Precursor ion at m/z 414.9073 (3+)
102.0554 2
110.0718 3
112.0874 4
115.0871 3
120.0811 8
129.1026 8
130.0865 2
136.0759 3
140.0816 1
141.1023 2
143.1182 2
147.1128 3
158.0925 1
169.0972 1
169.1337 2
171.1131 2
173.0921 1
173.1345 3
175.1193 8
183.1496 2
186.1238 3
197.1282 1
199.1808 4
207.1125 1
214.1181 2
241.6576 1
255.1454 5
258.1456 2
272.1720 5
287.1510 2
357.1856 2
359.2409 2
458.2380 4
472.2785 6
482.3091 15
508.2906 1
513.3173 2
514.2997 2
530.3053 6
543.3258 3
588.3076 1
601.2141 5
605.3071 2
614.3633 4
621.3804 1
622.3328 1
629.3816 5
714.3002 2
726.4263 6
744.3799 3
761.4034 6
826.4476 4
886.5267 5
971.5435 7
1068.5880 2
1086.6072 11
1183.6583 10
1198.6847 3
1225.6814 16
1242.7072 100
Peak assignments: 102.06 -> E immonium, 112.09 -> R-NH3 immonium, 120.08 -> F immonium, 158.09 -> y1-NH3, 175.12 -> y1, 241.66 -> y4^2, 255.15 -> y2-NH3, 272.17 -> y2, 357.19 -> b3, 458.24 -> b4, 482.31 -> y4, 508.29 -> y8^2, 605.31 -> b5, 621.38 -> y5-NH3, 744.38 -> b6-NH3, 761.40 -> b6, 886.53 -> y7, 971.54 -> b8, 1068.59 -> b9, 1086.61 -> y9, 1242.71 -> prec
Shortlist: {"RAETFRPIPR": "very high, 99%"}
Formula: C55H91N19O14; Theoretical neutral mass: 1241.6993 Da; Precursor mass error: +0.6 ppm; Source protein: acireductone dioxygenase (Fe(2+)-requiring) (Tb11.55.0024, Q386Z8); Position in protein: 151-160; Taxon: Trypanosoma brucei; Neutral mass: 1241.700 Da; Residues whose order the peaks leave open: P7-I8

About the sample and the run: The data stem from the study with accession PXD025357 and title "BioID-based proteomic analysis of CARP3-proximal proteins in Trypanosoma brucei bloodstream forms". Sample: Trypanosoma brucei. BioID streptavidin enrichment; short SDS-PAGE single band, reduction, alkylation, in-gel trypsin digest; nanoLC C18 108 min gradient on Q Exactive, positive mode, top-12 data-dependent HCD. Sample conditions: material: cells; time: bloodstream form. The peptides come from proteins digested with trypsin. Spectra were acquired on Q Exactive. Peaks come from MaxQuant's processed lists, in which most multiply charged fragments are given as 1+.